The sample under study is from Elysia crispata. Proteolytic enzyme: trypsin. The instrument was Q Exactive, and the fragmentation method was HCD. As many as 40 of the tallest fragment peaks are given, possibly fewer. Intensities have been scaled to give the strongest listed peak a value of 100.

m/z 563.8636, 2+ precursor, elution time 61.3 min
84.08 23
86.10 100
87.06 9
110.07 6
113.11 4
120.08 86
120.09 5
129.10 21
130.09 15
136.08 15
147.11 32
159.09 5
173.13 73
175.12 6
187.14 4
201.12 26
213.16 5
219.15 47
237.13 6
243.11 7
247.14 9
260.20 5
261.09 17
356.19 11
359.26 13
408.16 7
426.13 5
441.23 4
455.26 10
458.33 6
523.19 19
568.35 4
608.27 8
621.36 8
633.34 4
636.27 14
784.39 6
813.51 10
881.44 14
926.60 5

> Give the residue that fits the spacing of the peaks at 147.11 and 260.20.
The step is 113.09; leucine or isoleucine (L/I) has residue mass 113.08 and matches it.

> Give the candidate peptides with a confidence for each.
SLLNQLVVIK
Estimated probability: 0.99
Other contenders: none found

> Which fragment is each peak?
147.11 is y1, 260.20 is y2, 359.26 is y3, 458.33 is y4, 813.51 is y7, 926.60 is y8, 201.12 is b2, 129.10 is y1-H2O, 130.09 is y1-NH3, 173.13 is a2, 213.16 is int(LV), 243.11 is int(NQ), 356.19 is int(LNQ), 455.26 is int(NQLV), 84.08 is imm(K-NH3), 86.10 is imm(L/I), 87.06 is imm(N)